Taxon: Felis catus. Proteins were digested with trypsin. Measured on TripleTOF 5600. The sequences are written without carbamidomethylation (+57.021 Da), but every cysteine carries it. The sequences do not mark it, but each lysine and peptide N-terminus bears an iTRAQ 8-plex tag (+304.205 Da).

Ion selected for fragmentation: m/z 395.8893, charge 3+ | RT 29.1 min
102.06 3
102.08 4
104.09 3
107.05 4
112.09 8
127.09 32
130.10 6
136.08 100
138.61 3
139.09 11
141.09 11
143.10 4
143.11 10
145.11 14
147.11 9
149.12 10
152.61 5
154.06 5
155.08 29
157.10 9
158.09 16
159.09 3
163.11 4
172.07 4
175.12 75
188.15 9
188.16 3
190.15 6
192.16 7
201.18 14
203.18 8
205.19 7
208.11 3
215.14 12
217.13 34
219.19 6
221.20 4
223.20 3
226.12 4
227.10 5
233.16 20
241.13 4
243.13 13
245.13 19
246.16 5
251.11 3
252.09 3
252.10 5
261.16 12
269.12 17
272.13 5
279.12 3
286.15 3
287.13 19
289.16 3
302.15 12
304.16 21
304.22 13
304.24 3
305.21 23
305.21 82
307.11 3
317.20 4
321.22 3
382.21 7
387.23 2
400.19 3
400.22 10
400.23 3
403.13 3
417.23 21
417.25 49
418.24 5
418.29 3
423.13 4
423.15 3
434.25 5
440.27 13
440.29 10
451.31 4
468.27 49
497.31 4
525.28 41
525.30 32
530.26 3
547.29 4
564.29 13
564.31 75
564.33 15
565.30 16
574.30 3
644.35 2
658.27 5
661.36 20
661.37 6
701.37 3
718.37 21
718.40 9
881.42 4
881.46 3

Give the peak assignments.
Y immonium 136.08 | whole tag 305.21 | y(4) 564.31 | y(1) 175.12 | b(1) 468.27 | y(3) 417.25 | b(2) 525.30 | y(2) 304.16 | y(2)-NH3 287.13 | y(1)-NH3 158.09 | GPF internal 302.15 | y(3)-NH3 400.22 | a(1) 440.29 | y(6) 718.40 | R-NH3 immonium 112.09 | y(5) 661.37 | a(2) 497.31 | y(4)-NH3 547.29 | y(2)-H2O 286.15 | E immonium 102.06 | y(6)-NH3 701.37 | y(5)-NH3 644.35

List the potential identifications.
YGPFLER (confidence 99%)

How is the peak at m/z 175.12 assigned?
The ion at m/z 175.12 is y(1), corresponding to the last residue (R), charge 1+.

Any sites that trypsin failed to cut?
Zero missed sites.

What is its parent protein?
Unconventional myosin-Ia (MYO1A, A0ABI7Y613), residues 738 to 744.